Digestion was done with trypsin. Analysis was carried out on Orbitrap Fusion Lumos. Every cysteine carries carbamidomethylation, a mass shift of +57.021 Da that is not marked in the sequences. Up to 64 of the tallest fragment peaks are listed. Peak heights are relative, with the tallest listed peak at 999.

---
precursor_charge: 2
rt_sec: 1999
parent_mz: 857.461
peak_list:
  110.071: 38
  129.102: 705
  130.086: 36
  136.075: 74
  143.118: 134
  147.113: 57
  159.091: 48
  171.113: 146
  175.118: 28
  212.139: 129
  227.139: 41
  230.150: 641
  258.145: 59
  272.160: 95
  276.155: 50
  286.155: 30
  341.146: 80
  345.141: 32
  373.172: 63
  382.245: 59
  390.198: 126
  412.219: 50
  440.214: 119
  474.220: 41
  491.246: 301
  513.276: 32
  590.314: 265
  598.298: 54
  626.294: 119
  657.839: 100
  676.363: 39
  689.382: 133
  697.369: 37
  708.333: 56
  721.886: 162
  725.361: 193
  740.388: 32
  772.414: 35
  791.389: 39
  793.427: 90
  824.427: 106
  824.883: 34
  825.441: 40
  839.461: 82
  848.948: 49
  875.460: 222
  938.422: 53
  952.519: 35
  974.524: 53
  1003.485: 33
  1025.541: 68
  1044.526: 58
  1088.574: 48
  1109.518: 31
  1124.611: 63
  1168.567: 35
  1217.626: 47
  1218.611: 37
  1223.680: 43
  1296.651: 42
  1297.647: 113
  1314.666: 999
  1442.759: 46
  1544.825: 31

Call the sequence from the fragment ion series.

The precursor sits at m/z 857.461 with charge 2+, so the neutral mass is 1712.907 Da.

For the y series, read from the C-terminus and start from water plus a proton (19.018):
y1 147.113: +128.095 = K
y2 276.155: +129.042 = E
y3 390.198: +114.043 = N
y4 491.246: +101.048 = T
y5 590.314: +99.068 = V
y6 689.382: +99.068 = V
y7 875.460: +186.078 = W
y8 974.524: +99.064 = V
y9 1088.574: +114.050 = N
y10 1217.626: +129.052 = E
y11 1314.666: +97.040 = P
y12 1442.759: +128.093 = K
How far from the last y ion to MH+? 271.16 = an unread stretch

b series read N-terminus first; origin at a proton (1.007):
b2 171.113: +170.106 = a gap consistent with A + V, or G + L/I
b3 272.160: +101.047 = T
b ion 740.388: +468.228 = an unread stretch
b ion 839.461: +99.073 = V
b ion 1025.541: +186.080 = W
b ion 1124.611: +99.070 = V
b ion 1223.680: +99.069 = V

Partial sequence: [170.106 Da]TKPENVWVVTNEK.

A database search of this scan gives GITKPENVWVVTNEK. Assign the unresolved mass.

GI accounts for the 170.106 gap (calc. 170.106).
The peptide's calculated mass is 1712.910 Da.

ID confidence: 0.99
Fragment annotation:
y1	147.113
y2	276.155
y3	390.198
y4	491.246
y5	590.314
y6	689.382
y7	875.460
y8	974.524
y9	1088.574
y10	1217.626
y11	1314.666
y11^2	657.839
y12	1442.759
y12^2	721.886
y13^2	772.414
b2	171.113
b3	272.160
b7	740.388
b8	839.461
b9	1025.541
b9^2	513.276
b10	1124.611
b11	1223.680
y1-H2O	129.102
y1-NH3	130.086
y2-H2O	258.145
y3-NH3	373.172
y4-NH3	474.220
y11-H2O	1296.651
y11-NH3	1297.647
b4-H2O	382.245
a2	143.118
prec-NH3^2	848.948
internal-TK-H2O	212.139
internal-TK	230.150
internal-VW	286.155
internal-PEN	341.146
internal-TNE	345.141
internal-PENV	440.214
internal-PENVW	626.294
internal-PENVWV	725.361
imm. W	159.091